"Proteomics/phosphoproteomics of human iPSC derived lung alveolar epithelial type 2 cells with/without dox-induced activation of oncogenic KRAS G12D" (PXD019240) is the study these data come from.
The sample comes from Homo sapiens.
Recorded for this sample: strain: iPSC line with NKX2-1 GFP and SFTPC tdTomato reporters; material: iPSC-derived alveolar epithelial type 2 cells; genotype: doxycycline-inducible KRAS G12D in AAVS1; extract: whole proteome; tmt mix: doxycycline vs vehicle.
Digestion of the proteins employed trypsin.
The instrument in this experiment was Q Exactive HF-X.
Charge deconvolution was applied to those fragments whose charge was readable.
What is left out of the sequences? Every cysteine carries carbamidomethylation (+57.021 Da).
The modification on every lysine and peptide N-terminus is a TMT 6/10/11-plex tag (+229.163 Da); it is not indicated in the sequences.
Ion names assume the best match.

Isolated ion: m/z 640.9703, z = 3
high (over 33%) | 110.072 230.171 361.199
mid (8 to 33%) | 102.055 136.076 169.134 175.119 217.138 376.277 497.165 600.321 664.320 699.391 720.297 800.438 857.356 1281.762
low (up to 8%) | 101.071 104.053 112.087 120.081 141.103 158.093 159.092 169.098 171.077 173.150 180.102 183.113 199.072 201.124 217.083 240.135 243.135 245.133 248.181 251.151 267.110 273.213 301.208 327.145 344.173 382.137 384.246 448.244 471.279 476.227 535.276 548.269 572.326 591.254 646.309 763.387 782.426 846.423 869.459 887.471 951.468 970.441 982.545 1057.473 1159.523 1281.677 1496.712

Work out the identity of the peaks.
102.055 Imm-E; 104.053 Imm-M; 110.072 Imm-H; 112.087 Imm-R-NH3; 158.093 y1-NH3; 159.092 Imm-W; 175.119 y1; 183.113 VT-H2O internal; 199.072 SE-H2O internal; 201.124 VT internal; 217.083 SE internal; 230.171 intact tag; 251.151 LH internal; 267.110 HE internal; 273.213 a1; 301.208 b1; 344.173 y2-NH3; 361.199 y2; 382.137 HED internal; 384.246 b2-CH4SO; 448.244 b2; 471.279 b3-CH4SO; 476.227 y3; 497.165 HEDD internal; 535.276 b3; 591.254 y4; 600.321 b4-CH4SO; 646.309 b4-H2O; 664.320 b4; 699.391 b5-CH4SO; 720.297 y5; 763.387 b5; 800.438 b6-CH4SO; 846.423 b6-H2O; 857.356 y6; 887.471 b7-CH4SO; 951.468 b7; 970.441 y7; 1057.473 y8; 1496.712 b12-CH4SO

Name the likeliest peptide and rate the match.
AM(ox)SEVTSLHEDDWR
Probability correct: 99%
Runners-up: nothing close

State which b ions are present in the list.
b1, b2, b3, b4, b5 and b7.